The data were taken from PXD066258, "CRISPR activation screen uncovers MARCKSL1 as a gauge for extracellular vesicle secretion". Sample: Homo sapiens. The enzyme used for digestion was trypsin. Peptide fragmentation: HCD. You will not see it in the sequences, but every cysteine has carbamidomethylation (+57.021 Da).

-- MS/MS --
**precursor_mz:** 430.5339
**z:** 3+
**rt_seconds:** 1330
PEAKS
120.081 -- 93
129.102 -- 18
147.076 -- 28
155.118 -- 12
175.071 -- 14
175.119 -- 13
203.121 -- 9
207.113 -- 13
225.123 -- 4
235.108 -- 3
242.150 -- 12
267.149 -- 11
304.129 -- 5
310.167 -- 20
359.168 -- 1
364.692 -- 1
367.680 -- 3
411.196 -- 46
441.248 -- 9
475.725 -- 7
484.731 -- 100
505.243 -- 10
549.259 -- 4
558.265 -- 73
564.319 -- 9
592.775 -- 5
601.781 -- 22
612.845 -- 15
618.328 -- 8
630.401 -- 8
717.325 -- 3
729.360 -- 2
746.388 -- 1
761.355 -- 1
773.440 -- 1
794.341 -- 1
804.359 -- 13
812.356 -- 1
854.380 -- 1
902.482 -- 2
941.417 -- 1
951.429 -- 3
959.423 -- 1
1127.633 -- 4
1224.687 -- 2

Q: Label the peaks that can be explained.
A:
* 175.12 = y1
* 310.17 = y6(2+)
* 367.68 = y7(2+)
* 411.20 = y8(2+)
* 484.73 = y9(2+)
* 558.27 = y10(2+)
* 601.78 = y11(2+)
* 175.07 = b2
* 717.33 = y7-NH3
* 359.17 = y7-NH3(2+)
* 804.36 = y8-NH3
* 951.43 = y9-NH3
* 475.73 = y9-H2O(2+)
* 549.26 = y10-H2O(2+)
* 592.78 = y11-H2O(2+)
* 304.13 = b3-H2O
* 147.08 = a2
* 207.11 = internal SF-CO
* 235.11 = internal SF
* 120.08 = F immonium

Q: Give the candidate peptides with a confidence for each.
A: SSFFSDRGSGSR
Match confidence: very strong, 99%

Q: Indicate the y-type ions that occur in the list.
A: y1, y6, y7, y8, y9, y10 and y11.

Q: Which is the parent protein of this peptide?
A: ATP-dependent RNA helicase DDX3X (DDX3X, O00571), residues 82 to 93.

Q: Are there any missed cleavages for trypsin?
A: The missed-cleavage count is 1, with no cut after R7.